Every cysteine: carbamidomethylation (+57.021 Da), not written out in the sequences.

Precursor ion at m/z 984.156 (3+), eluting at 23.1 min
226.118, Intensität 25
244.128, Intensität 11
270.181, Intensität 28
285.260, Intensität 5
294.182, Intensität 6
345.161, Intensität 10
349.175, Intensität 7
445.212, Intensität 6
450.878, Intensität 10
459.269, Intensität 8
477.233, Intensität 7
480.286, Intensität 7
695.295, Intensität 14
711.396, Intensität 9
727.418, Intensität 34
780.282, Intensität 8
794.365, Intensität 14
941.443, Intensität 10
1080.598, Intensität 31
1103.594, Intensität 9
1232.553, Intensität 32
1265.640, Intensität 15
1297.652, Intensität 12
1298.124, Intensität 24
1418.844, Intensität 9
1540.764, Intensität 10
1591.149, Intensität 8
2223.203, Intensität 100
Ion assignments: 349.175 = y_3 +SDK, 477.233 = y_5 +GA, 695.295 = y_7 +AM[+15.9949], 794.365 = y_8 +V, 941.443 = y_9 +F, 244.128 = y_2-H2O
Proposed peptide: IDKPAAEPDRVVDEVFDLFVAM[+15.9949]GASDK
Conf.: possible
Alternatives: n/a

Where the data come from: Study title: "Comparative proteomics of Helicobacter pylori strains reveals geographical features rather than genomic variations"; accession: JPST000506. Proteins were subjected to digestion with trypsin.